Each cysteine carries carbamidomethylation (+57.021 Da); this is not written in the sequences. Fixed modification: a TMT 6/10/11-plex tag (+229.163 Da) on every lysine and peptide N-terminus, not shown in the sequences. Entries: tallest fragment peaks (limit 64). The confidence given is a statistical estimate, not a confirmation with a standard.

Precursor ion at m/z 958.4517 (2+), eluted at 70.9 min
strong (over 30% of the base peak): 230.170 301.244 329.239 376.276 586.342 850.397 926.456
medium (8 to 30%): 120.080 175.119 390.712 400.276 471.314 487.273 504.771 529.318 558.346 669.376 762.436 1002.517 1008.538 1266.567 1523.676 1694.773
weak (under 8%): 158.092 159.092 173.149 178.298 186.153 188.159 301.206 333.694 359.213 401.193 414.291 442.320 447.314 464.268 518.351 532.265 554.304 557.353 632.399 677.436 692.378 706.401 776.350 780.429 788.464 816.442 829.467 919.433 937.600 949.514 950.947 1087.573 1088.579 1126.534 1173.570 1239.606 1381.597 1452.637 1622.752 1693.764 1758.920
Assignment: VAADMFSDGNFNWGR
Estimated probability: 60%
Next best: VAADM(+15.99)FADGNFNWGR, probability 30%
Different peptides fit this precursor.
Ions assigned (top candidate):
175.119,y1
532.265,y4
850.397,y7
329.239,b1
400.276,b2
471.314,b3
586.342,b4
158.092,y1-17
401.193,y3-17
776.350,y6-17
301.244,a1
558.346,a4
120.080,immonium F
159.092,immonium W
230.170,intact tag

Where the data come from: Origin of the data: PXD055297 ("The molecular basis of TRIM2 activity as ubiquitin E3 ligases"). Organisms in this study: Homo sapiens and Mus musculus. Sample details: method: TMT isobaric labelling, high pH reversed-phase fractionation, nanoLC-MS/MS DDA; fraction: fraction 11. The digest was prepared with trypsin. For these spectra the fragmentation method was HCD.